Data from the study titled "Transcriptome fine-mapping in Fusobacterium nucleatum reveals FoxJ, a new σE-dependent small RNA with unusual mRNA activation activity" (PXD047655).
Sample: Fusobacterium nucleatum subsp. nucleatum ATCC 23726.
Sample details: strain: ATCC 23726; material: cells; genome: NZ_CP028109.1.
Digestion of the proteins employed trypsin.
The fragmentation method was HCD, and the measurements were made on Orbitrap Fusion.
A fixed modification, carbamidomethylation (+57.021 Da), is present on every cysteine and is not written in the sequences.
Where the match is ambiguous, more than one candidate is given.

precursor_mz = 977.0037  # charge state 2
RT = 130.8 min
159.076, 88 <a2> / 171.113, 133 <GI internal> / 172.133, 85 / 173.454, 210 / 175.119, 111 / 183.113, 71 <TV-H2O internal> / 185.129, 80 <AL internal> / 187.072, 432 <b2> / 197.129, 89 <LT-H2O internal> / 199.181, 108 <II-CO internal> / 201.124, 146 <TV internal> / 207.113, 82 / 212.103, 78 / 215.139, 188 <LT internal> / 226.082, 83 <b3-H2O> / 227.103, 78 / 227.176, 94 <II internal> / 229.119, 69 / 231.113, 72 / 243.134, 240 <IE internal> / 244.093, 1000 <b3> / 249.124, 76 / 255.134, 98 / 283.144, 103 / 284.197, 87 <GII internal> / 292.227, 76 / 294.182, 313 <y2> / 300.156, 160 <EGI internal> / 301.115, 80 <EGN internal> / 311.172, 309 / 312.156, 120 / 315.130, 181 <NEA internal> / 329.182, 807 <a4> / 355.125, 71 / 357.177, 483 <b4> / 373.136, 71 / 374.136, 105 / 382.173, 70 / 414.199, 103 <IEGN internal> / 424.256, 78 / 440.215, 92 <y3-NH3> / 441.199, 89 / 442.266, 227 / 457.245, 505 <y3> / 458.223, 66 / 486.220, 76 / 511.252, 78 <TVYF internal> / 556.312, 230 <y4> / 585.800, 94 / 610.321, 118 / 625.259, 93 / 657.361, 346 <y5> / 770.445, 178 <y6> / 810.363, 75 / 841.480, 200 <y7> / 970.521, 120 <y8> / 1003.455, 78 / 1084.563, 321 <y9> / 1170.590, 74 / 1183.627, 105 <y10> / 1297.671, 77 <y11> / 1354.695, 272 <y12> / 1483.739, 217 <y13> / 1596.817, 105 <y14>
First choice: GEGIIEGNVNEALTVYFK (0.99)
Modifications: none; Explained intensity: 73%; Bond coverage: 15 of 17; Source protein: Glutaminase (glsA, Q8RDV3); Taxon: Fusobacterium nucleatum; Observed mass: 1951.993 Da